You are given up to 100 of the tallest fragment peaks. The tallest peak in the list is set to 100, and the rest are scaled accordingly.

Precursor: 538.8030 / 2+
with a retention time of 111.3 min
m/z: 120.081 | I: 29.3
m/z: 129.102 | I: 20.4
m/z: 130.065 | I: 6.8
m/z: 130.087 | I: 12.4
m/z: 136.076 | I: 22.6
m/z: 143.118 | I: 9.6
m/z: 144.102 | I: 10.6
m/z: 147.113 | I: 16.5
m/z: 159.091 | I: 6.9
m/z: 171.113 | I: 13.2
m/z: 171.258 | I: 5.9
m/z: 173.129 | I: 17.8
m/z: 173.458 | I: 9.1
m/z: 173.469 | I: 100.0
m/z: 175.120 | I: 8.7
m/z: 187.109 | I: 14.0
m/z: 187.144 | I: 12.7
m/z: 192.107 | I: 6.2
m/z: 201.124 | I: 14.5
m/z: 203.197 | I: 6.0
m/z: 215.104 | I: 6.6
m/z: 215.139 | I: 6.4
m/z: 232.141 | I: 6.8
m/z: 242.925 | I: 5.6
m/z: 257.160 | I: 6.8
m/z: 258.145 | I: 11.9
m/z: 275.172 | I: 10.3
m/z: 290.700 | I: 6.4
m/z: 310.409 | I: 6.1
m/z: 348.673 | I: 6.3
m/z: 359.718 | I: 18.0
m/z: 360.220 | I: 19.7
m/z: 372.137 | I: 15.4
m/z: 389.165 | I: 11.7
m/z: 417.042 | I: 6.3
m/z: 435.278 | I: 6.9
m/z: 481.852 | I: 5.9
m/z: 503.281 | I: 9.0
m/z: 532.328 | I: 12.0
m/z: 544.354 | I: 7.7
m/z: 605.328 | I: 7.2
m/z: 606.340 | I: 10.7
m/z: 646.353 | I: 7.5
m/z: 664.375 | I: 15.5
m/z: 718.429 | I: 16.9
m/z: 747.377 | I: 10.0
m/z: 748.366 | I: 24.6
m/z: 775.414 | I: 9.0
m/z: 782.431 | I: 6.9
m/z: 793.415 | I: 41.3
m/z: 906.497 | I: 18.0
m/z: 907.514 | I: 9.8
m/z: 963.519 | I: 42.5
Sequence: LGLEEFLQK - high, 99%
Modifications: none
Chemical formula: C50H81N11O15
Precursor error: +0.1 ppm
Bond coverage: 6 of 8
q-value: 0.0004
From protein: Formin-like protein 3 (FMNL3, Q8IVF7)
Neutral mass: 1075.591 Da
Residues whose order the peaks leave open: E5-L7
Interpreted peaks:
120.081: Imm-F
129.102: y1-H2O
130.087: y1-NH3
143.118: a2
147.113: y1
171.113: b2
257.160: y2-H2O
258.145: y2-NH3
275.172: y2
646.353: y5-H2O
664.375: y5
793.415: y6
906.497: y7
963.519: y8

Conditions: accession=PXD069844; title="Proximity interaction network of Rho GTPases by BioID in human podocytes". The sample was taken from Homo sapiens. Sample details: material: immortalized podocytes, streptavidin pulldown; treatment: BioID bait Cdc42; genotype: wild type. Enzyme used for proteolysis: trypsin. Which instrument? Orbitrap Fusion.